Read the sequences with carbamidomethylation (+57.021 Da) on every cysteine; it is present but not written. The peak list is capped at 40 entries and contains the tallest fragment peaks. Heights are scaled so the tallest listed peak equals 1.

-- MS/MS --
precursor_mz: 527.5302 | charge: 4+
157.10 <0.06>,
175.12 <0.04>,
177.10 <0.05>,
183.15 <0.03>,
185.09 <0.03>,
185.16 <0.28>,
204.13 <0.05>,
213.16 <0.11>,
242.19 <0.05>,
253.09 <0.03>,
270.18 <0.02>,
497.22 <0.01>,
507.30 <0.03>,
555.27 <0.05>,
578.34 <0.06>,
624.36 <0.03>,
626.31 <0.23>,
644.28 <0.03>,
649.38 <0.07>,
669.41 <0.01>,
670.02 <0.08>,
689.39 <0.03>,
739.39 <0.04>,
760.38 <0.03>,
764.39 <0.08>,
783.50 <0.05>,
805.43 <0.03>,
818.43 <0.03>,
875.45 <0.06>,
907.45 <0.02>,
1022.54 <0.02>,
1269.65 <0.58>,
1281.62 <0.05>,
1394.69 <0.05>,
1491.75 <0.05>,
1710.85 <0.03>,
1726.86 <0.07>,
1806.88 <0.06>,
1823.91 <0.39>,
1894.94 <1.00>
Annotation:
175.12 y1
185.16 a2
213.16 b2
555.27 internal PWRD
670.02 y16(3+)
760.38 y6-NH3
907.45 y7-NH3
1269.65 y10
1726.86 y13
1806.88 y14-NH3
1823.91 y14
1894.94 y15
Candidate: VIAPWRDPTFFNRFQGR, highly likely, 90%
PTMs: none; Calculated monoisotopic mass: 2106.0912 Da; Bonds covered: 6 of 16; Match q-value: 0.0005; Source protein: Argininosuccinate synthase (BJF96_g8571, A0A2J8D106); Taxon: Verticillium dahliae; Precursor neutral mass: 2106.092 Da; Order taken from the database: W5-D7, P8-G16

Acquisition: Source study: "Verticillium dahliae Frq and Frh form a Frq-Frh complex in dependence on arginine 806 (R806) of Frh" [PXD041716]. Organism of origin: Verticillium dahliae JR2. Conditions of this sample: strain: JR2; material: mycelium; medium: simulated xylem medium; time: 2 days; extract: GFP pull-down eluate. Enzyme used for proteolysis: trypsin. MS/MS acquired on Q Exactive HF. Fragment peaks have been charge-reduced to 1+ wherever their charge could be determined.